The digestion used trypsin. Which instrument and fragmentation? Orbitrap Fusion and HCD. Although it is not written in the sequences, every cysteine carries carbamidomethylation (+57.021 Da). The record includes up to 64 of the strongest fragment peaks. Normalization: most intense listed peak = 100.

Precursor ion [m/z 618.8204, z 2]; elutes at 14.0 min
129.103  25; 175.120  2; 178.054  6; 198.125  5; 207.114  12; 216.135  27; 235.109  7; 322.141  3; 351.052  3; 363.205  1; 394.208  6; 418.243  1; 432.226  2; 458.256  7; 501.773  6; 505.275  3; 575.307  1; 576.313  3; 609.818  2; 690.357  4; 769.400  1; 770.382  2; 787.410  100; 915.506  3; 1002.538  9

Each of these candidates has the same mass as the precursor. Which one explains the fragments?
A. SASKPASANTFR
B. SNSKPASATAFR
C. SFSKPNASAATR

Candidate C: SFSKPNASAATR. b and y ions matched: 3 for A, 2 for B and 14 for C.

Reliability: 99%
Peak labels: y1 at 175.120, y4 at 418.243, y5 at 505.275, y6 at 576.313, y7 at 690.357, y8 at 787.410, y8^2 at 394.208, y9 at 915.506, y9^2 at 458.256, y10 at 1002.538, y10^2 at 501.773, y11^2 at 575.307, b2 at 235.109, b3 at 322.141, y8-H2O at 769.400, y8-NH3 at 770.382, b4-H2O at 432.226, a2 at 207.114, prec-H2O^2 at 609.818, internal SK-H2O at 198.125, internal SK at 216.135, internal FSK at 363.205